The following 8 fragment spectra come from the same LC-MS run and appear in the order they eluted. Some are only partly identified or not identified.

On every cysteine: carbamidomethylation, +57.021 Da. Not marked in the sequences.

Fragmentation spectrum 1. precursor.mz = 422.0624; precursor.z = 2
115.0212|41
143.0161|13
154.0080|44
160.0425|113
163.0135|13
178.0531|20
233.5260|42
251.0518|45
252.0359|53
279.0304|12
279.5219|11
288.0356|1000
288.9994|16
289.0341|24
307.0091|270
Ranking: none found

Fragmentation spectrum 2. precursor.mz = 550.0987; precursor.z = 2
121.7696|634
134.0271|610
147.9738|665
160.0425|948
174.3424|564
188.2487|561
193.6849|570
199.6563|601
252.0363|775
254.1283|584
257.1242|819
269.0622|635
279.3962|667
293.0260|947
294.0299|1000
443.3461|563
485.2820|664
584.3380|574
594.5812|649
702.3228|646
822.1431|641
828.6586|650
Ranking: no confident match

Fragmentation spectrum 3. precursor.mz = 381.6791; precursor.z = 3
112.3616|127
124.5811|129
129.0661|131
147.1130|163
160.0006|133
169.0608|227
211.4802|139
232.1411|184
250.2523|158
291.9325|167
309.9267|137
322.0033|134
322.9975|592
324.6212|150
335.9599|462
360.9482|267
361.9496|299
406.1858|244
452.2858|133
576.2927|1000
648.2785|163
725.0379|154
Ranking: no peptide assigned

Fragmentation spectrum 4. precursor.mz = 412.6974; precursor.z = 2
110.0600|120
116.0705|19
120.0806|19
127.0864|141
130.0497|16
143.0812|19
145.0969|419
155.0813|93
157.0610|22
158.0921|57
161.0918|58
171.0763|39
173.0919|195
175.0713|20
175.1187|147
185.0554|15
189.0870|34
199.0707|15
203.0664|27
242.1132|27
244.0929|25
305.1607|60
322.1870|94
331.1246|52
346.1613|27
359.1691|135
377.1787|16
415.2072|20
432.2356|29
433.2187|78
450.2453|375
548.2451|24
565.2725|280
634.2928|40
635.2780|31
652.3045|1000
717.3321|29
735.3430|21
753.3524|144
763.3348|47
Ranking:
* ATSDQFR	0.98
Peak assignments: 120.08 (F immonium), 145.10 (a_2), 155.08 (b_2-H2O), 158.09 (y_1-NH3), 161.09 (internal-TS-CO), 171.08 (internal-TS-H2O), 173.09 (b_2), 175.07 (internal-SD-CO), 175.12 (y_1), 185.06 (internal-SD-H2O), 189.09 (internal-TS), 203.07 (internal-SD), 242.11 (b_3-H2O), 244.09 (internal-DQ), 305.16 (y_2-NH3), 322.19 (y_2), 331.12 (internal-SDQ), 377.18 (y_6²⁺), 432.24 (y_3-H2O), 433.22 (y_3-NH3), 450.25 (y_3), 548.25 (y_4-NH3), 565.27 (y_4), 634.29 (y_5-H2O), 635.28 (y_5-NH3), 652.30 (y_5), 735.34 (y_6-H2O), 753.35 (y_6)

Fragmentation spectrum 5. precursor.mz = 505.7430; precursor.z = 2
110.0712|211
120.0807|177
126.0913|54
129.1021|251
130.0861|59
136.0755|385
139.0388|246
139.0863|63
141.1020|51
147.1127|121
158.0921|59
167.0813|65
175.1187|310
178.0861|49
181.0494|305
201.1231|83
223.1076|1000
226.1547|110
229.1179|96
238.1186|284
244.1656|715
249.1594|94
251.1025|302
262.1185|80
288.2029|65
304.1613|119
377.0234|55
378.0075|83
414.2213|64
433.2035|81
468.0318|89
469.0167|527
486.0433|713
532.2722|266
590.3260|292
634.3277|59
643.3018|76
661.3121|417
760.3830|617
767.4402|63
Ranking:
* SYVEVEER	0.95
Peak assignments: 136.08 (Y immonium), 158.09 (y_1-NH3), 175.12 (y_1), 201.12 (internal-VE-CO), 223.11 (a_2), 229.12 (internal-VE), 251.10 (b_2), 304.16 (y_2), 433.20 (y_3), 532.27 (y_4), 643.30 (y_5-H2O), 661.31 (y_5), 760.38 (y_6)

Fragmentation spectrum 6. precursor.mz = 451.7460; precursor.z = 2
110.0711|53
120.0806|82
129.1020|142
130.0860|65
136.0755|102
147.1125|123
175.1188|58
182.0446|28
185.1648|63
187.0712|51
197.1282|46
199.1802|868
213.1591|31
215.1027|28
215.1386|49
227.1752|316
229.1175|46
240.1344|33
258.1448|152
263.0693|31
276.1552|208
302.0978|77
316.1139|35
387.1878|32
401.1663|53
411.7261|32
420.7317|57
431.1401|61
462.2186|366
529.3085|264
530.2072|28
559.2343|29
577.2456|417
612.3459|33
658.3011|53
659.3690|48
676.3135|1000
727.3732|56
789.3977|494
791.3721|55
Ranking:
* ILVDGEEK	0.98
Peak assignments: 129.10 (y_1-H2O), 130.09 (y_1-NH3), 147.11 (y_1), 185.16 (internal-LV-CO), 187.07 (internal-GE), 199.18 (a_2), 213.16 (internal-LV), 215.10 (internal-VD), 227.18 (b_2), 258.14 (y_2-H2O), 276.16 (y_2), 302.10 (internal-DGE), 316.11 (internal-GEE), 387.19 (y_3-H2O), 401.17 (internal-VDGE), 431.14 (internal-DGEE), 462.22 (y_4), 559.23 (y_5-H2O), 577.25 (y_5), 658.30 (y_6-H2O), 676.31 (y_6), 789.40 (y_7)

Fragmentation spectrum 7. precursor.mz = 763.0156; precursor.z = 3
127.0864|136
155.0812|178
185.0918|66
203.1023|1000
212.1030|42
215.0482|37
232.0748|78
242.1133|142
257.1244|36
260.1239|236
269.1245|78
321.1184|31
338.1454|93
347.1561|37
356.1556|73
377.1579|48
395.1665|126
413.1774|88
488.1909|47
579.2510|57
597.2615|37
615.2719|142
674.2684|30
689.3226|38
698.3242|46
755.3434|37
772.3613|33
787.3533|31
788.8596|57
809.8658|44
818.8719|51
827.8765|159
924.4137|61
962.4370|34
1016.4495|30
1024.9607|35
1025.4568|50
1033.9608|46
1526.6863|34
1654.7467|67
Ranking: no confident match

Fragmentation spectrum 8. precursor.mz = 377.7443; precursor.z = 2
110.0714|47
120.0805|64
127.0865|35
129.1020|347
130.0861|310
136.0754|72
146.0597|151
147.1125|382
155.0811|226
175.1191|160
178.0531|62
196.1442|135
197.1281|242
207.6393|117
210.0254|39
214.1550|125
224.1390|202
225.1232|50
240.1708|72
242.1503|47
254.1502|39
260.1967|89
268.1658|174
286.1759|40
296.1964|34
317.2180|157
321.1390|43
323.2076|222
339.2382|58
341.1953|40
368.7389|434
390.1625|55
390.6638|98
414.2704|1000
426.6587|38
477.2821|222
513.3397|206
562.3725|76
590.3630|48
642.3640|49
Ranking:
* QLVPGIK	0.90
Peak assignments: 127.09 (internal-PG-CO), 129.10 (y_1-H2O), 130.09 (y_1-NH3), 147.11 (y_1), 155.08 (internal-PG), 197.13 (internal-VP), 207.64 (y_4²⁺), 214.16 (a_2), 224.14 (b_2-H2O), 225.12 (b_2-NH3), 242.15 (b_2), 254.15 (internal-VPG), 260.20 (y_2), 268.17 (internal-PGI), 317.22 (y_3), 323.21 (b_3-H2O), 368.74 (precursor-H2O²⁺), 414.27 (y_4), 477.28 (b_5-H2O), 513.34 (y_5), 590.36 (b_6-H2O)

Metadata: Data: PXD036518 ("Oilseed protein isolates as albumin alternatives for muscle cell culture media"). The study tests bulk oilseed protein isolates from rapeseed, cottonseed and soybean as cheap replacements for recombinant albumin in serum-free media for bovine muscle stem cells. The isolates were characterized by shotgun proteomics to relate their protein composition to their function in culture. For digestion, trypsin was used. Mass spectrometer: Orbitrap Exploris 480. Fragmentation method: HCD.